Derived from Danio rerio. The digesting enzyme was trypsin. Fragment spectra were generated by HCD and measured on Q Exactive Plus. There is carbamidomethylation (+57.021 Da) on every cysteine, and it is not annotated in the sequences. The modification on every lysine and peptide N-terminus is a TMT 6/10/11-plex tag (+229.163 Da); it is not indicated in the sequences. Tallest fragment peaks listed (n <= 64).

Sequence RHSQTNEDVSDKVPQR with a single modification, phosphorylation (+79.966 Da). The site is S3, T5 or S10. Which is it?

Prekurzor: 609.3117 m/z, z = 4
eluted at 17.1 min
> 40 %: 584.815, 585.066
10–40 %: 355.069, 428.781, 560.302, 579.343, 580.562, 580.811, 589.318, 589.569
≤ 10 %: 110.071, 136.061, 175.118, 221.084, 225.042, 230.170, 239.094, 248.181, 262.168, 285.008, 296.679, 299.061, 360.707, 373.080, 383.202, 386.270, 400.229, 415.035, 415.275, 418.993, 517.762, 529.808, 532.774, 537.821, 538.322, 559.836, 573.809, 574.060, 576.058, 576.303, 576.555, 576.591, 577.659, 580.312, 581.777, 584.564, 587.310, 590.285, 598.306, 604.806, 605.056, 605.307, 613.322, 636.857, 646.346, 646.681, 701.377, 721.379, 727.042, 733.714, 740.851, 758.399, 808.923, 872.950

The ions y(12)^2 at 808.923 and y(13)^2 at 872.950 fit S3 and not T5. Placement on S3 fits y(8)^2 at 579.343, y(9)^2 at 636.857 and y(11)^2 at 758.399; placement on S10 does not. Answer: S3 (RHS(+79.97)QTNEDVSDKVPQR).

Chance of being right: 0.99
Peak identities: 110.071 immonium H, 175.118 y(1), 230.170 tag ion, 262.168 b(2)^2, 296.679 b(3)-H3PO4^2, 360.707 b(4)-H3PO4^2, 383.202 y(3)-NH3, 386.270 b(1), 400.229 y(3), 428.781 y(5)^2, 529.808 y(7)^2, 532.774 b(7)-H3PO4^2, 579.343 y(8)^2, 584.815 p-H3PO4^4, 585.066 p-H3PO4^4 iso1, 590.285 b(8)-H3PO4^2, 604.806 p-H2O^4, 605.056 p-NH3^4, 605.307 p-NH3^4 iso1, 636.857 y(9)^2, 701.377 y(10)^2, 740.851 b(11)-H3PO4^2, 758.399 y(11)^2, 808.923 y(12)^2, 872.950 y(13)^2